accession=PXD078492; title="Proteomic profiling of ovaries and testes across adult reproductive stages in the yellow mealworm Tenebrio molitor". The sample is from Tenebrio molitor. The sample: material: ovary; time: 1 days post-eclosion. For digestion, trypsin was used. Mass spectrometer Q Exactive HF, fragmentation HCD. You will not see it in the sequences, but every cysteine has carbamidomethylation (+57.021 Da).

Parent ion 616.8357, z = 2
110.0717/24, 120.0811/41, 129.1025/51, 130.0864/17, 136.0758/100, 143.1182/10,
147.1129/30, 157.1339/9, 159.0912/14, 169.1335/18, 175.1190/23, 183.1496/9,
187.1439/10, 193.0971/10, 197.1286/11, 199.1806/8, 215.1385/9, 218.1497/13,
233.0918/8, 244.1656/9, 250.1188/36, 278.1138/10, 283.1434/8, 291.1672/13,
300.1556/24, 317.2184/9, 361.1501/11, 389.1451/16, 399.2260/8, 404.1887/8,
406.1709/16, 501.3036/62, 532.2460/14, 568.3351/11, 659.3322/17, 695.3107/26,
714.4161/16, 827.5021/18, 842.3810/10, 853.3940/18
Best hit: NYQINVPLSGK
Estimated confidence: high
PTMs: none | Molecular formula: C55H89N15O17 | Calculated mass: 1231.6561 Da | Intensity explained: 54%
Fragment assignments:
129.1025 → y1-H2O
130.0864 → y1-NH3
136.0758 → Y immonium
147.1129 → y1
169.1335 → internal VP-CO
197.1286 → internal VP
250.1188 → a2
278.1138 → b2
291.1672 → y3
389.1451 → b3-NH3
406.1709 → b3
501.3036 → y5
714.4161 → y7
827.5021 → y8